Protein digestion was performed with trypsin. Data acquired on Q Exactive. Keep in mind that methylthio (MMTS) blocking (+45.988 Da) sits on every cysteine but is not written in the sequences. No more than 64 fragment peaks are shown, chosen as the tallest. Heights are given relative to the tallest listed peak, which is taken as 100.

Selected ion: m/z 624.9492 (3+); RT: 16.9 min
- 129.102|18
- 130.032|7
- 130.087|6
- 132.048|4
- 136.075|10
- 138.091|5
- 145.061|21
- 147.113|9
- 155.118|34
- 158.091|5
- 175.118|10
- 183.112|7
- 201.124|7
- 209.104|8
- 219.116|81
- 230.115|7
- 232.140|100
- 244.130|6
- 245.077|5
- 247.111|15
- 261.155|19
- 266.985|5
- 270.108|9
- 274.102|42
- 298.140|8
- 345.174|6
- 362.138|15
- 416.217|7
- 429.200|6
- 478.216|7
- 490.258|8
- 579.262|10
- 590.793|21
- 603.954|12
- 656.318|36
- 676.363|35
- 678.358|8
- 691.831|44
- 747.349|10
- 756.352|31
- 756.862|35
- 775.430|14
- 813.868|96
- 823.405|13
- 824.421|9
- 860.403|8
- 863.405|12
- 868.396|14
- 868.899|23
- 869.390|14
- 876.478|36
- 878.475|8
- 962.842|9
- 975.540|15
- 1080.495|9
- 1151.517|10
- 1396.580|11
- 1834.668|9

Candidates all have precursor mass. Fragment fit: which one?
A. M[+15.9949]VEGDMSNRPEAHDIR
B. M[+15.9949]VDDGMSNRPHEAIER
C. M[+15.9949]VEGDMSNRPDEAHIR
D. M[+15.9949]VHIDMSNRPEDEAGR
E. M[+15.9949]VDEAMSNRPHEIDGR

Answer: E, M[+15.9949]VDEAMSNRPHEIDGR.

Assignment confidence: 99%
Labelled peaks: y1-17 = 158.09; y1 = 175.12; b2-64 = 183.11; a2 = 219.12; y2 = 232.14; internal DE = 245.08; b2 = 247.11; b3-64 = 298.14; b3 = 362.14; y8^2 = 490.26; y10^2 = 590.79; y11^2 = 656.32; y12^2 = 691.83; y13-18^2 = 747.35; y13^2 = 756.35; y14^2 = 813.87; y7 = 823.41; y15^2 = 863.41